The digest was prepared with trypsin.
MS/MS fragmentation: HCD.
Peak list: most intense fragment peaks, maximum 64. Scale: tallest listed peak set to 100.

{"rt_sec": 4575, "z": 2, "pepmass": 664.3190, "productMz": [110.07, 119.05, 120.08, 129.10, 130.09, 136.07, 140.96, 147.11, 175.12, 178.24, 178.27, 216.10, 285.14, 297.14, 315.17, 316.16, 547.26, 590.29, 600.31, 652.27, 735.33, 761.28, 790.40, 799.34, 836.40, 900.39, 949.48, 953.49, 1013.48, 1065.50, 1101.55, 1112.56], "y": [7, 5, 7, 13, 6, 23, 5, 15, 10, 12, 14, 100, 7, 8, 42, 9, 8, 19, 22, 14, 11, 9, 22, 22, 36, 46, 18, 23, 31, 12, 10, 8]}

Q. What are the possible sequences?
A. TNVLTFNTDM[Oxidation]R, probability 0.99

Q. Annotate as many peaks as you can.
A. 175.12 is y1; 652.27 is y5; 799.34 is y6; 900.39 is y7; 1013.48 is y8; 1112.56 is y9; 216.10 is b2; 315.17 is b3; 790.40 is b7; 120.08 is imm. F

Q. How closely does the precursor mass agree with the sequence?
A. Calculated m/z: 664.3192; error: -0.3 ppm.

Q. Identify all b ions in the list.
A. b2, b3 and b7.

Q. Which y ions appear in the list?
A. y1, y5, y6, y7, y8 and y9.

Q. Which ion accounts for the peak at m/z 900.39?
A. Identity of m/z 900.39: y7 - the last 7 residues (TFNTDMR), charge 1+.